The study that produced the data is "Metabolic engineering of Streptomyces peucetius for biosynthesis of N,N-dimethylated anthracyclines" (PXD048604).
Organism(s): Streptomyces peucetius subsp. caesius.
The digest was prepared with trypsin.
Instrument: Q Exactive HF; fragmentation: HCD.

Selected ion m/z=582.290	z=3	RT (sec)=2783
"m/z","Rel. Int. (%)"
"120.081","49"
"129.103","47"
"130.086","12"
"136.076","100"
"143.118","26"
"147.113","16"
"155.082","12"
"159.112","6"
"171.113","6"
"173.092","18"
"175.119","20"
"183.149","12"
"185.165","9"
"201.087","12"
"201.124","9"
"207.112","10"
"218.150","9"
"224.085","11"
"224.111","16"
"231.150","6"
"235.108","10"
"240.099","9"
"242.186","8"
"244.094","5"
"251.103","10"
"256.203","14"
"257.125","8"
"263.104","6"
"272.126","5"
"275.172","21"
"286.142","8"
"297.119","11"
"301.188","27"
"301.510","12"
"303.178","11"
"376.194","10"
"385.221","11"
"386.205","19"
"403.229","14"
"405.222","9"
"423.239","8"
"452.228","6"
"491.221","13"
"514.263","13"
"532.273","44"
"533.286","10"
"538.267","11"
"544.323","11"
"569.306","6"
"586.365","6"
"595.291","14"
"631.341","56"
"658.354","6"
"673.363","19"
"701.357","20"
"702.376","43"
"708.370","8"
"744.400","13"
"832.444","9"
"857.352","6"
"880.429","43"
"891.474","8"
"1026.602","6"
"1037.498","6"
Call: KFFDGLGDYAVEQGAK - firm
Mods: none
Residues the ladder does not order: K1-F3, G7-D8
Ion assignments: 120.08: imm(F), 129.10: y(1)-H2O, 130.09: y(1)-NH3, 136.08: imm(Y), 143.12: int GL-CO, 147.11: y(1), 171.11: int GL, 201.12: y(2)-NH3, 207.11: int YA-CO, 218.15: y(2), 235.11: int YA, 257.13: int QGA, 263.10: int FD, 275.17: y(3), 286.14: int DGL, 385.22: y(4)-H2O, 386.21: y(4)-NH3, 403.23: y(4), 423.24: b(3), 514.26: y(5)-H2O, 532.27: y(5), 538.27: b(4), 595.29: b(5), 631.34: y(6), 702.38: y(7), 708.37: b(6), 880.43: b(8), 1037.50: y(10)
Likely also present: AEAGGVDAADFAEQLQR/3 at m/z 583.28, with 175.12: y(1), 201.09: b(2), 272.13: b(3), 303.18: y(2), 544.32: y(4), 673.36: y(5), 744.40: y(6), 891.47: y(7)